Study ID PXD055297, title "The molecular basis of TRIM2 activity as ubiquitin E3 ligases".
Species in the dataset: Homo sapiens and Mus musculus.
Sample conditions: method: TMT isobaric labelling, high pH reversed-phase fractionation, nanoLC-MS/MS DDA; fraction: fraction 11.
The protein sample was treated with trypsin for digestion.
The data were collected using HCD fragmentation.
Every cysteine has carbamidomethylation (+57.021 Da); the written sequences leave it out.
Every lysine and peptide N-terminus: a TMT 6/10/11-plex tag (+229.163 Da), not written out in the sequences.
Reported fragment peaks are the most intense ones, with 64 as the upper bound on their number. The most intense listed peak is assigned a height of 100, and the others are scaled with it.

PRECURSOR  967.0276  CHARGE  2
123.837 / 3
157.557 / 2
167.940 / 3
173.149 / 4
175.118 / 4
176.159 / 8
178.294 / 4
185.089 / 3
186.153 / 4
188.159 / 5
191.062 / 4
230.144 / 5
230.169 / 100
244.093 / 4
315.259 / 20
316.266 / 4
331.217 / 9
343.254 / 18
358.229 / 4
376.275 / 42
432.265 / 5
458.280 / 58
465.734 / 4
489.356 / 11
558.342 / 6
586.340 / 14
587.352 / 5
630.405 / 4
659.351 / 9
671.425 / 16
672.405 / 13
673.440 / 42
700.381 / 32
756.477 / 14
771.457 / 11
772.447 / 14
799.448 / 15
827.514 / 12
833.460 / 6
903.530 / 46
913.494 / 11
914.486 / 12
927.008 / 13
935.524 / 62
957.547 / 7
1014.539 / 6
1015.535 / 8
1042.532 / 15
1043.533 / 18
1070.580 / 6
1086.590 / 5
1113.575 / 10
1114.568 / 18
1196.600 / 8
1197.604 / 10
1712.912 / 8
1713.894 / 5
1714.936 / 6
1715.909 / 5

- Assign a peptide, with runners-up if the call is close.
  LDQNVNEAM(+15.99)PSLK
Chance of being right: 99%
Not ruled out: none

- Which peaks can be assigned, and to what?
  376.275 = y1 +K | 489.356 = y2 +L | 673.440 = y4 +PS | 343.254 = b1 +L | 458.280 = b2 +D | 586.340 = b3 +Q | 700.381 = b4 +N | 799.448 = b5 +V | 913.494 = b6 +N | 1042.532 = b7 +E | 1113.575 = b8 +A | 756.477 = y5-CH4SO | 827.514 = y6-CH4SO | 315.259 = a1 | 558.342 = a3 | 771.457 = a5 | 1014.539 = a7 | 230.169 = cleaved tag | 1043.533 = b7 iso1